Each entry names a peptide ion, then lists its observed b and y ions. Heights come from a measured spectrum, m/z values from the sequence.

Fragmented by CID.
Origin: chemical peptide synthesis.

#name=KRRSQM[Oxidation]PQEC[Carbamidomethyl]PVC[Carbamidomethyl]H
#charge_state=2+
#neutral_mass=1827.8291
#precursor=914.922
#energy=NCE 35
801.302, 100 "y6"
1028.542, 75 "b8"
672.259, 51 "y5"
1157.584, 30 "b9"
803.430, 18 "b6"
757.372, 3 "b12++"
465.184, 3 "y7++"
1173.449, 3 "y9"
656.395, 2 "b5"
850.874, 2 "y13++"
1301.507, 2 "y10"
837.387, 2 "b13++"
900.483, 2 "b7"
929.360, 1 "y7"
1673.767, 1 "b13"
579.296, 1 "b9++"
1026.413, 1 "y8"
512.229, 1 "y4"
651.257, 1 "y10++"
587.228, 1 "y9++"
441.304, 1 "b3"
772.824, 1 "y12++"
659.311, 1 "b10++"
285.203, 1 "b2"
528.336, 1 "b4"
415.176, 1 "y3"
1388.539, 1 "y11"
316.107, 1 "y2"
1544.640, 1 "y12"
1700.741, 1 "y13"
1317.615, 1 "b10"
1414.668, 1 "b11"

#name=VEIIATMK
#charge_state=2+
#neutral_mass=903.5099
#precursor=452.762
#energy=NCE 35
676.406, 100 "y6"
229.118, 43 "b2"
563.322, 24 "y5"
342.202, 11 "b3"
805.449, 7 "y7"
379.201, 3 "y3"
338.707, 2 "y6++"
526.324, 2 "b5"
278.153, 1 "y2"
627.371, 1 "b6"
758.412, 1 "b7"
403.228, 1 "y7++"
147.113, 1 "y1"
225.623, 1 "y4++"

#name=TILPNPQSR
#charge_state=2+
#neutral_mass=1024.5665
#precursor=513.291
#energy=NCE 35
698.358, 100 "y6"
406.225, 69 "y7++"
811.442, 36 "y7"
215.139, 35 "b2"
328.223, 32 "b3"
349.683, 16 "y6++"
487.262, 5 "y4"
175.119, 3 "y1"
539.319, 2 "b5"
601.305, 2 "y5"
425.276, 1 "b4"
851.462, 1 "b8"
262.151, 1 "y2"
764.430, 1 "b7"
301.156, 1 "y5++"
244.135, 1 "y4++"
390.210, 1 "y3"
636.372, 1 "b6"

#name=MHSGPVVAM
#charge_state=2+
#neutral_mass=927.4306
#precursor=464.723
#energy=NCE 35
708.350, 100 "b7"
390.197, 96 "b8++"
779.387, 91 "b8"
221.095, 53 "y2"
150.058, 32 "y1"
609.281, 21 "b6"
320.164, 13 "y3"
354.679, 10 "b7++"
419.232, 3 "y4"
399.202, 3 "y8++"
413.160, 3 "b4"
207.084, 2 "b4++"
269.107, 2 "b2"
660.339, 2 "y7"
797.397, 1 "y8"
516.285, 1 "y5"
356.139, 1 "b3"
510.213, 1 "b5"
305.144, 1 "b6++"